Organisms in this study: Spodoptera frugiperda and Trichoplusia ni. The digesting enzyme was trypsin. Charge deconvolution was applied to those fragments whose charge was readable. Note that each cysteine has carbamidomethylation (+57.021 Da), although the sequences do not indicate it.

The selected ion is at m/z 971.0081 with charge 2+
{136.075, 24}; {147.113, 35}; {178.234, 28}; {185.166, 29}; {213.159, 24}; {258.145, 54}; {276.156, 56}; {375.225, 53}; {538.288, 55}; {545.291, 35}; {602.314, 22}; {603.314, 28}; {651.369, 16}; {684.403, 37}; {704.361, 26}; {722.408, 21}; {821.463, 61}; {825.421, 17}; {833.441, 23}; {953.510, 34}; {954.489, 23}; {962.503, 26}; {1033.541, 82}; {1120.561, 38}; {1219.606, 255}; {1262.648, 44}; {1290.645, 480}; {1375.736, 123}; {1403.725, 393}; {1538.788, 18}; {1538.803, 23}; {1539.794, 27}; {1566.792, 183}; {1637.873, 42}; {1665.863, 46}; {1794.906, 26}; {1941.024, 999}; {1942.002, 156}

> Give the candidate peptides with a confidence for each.
1. IVEVSRHPDADALYVEK (near certain)

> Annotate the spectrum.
[(136.075, "imm(Y)"), (147.113, "y1"), (185.166, "a2"), (213.159, "b2"), (258.145, "y2-H2O"), (276.156, "y2"), (375.225, "y3"), (538.288, "y4"), (651.369, "y5"), (684.403, "b6"), (722.408, "y6"), (821.463, "b7"), (833.441, "b15^2+"), (962.503, "parent-NH3^2+"), (1033.541, "b9"), (1120.561, "y10"), (1219.606, "b11"), (1262.648, "a12"), (1290.645, "b12"), (1375.736, "a13"), (1403.725, "b13"), (1538.803, "a14"), (1539.794, "a14 13C"), (1566.792, "b14"), (1637.873, "a15"), (1665.863, "b15"), (1794.906, "b16")]

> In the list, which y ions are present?
y1, y2, y3, y4, y5, y6 and y10.

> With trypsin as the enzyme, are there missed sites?
1, C-terminal to R6.